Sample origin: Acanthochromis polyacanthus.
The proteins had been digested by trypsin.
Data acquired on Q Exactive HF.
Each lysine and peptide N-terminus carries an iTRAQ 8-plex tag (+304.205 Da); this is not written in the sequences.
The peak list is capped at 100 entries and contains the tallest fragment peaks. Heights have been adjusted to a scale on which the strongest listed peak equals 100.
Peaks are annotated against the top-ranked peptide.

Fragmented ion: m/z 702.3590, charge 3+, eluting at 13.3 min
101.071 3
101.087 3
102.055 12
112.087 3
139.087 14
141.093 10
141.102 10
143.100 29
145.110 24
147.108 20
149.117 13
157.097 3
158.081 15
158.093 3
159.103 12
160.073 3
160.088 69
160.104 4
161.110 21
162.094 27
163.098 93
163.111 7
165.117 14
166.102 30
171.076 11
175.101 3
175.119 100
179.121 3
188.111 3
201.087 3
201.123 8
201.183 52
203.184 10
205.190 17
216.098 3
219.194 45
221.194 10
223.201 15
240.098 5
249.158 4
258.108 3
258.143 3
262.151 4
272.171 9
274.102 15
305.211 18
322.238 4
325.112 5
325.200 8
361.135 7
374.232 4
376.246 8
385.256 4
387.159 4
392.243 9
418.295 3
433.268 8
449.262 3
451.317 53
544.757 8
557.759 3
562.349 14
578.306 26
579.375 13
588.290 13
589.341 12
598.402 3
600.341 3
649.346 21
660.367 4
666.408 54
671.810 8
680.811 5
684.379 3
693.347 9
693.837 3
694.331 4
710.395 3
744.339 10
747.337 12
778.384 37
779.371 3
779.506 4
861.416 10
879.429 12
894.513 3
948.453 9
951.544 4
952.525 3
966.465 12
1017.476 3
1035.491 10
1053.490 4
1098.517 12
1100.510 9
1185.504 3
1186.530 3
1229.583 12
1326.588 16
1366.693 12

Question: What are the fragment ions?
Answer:
- 451.317: y1+ +K
- 579.375: y2+ +Q
- 666.408: y3+ +S
- 894.513: y5+ +DI
- 951.544: y6+ +G
- 392.243: b1+ +S
- 449.262: b2+ +G
- 578.306: b3+ +E
- 649.346: b4+ +A
- 778.384: b5+ +E
- 879.429: b6+ +T
- 966.465: b7+ +S
- 1053.490: b8+ +S
- 1326.588: b11+ +TGD
- 562.349: y2-NH3+
- 325.200: y3-NH3++
- 861.416: b6-H2O+
- 948.453: b7-H2O+
- 1035.491: b8-H2O+
- 240.098: internal GEA-H2O
- 258.108: internal GEA
- 274.102: internal TGD
- 361.135: internal STGD
- 101.071: immonium Q
- 102.055: immonium E
- 305.211: intact tag

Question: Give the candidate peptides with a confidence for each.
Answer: SGEAETSSTGDISQK (prob. 90%)

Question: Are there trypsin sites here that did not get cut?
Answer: Zero.

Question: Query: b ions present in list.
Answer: b1, b2, b3, b4, b5, b6, b7, b8 and b11.

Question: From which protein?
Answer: Single-stranded DNA binding protein 1 (A0A3Q1GMN6), residues 66 to 80.

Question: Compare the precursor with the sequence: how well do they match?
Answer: Theoretical m/z = 702.3655, thus error = -9.2 ppm.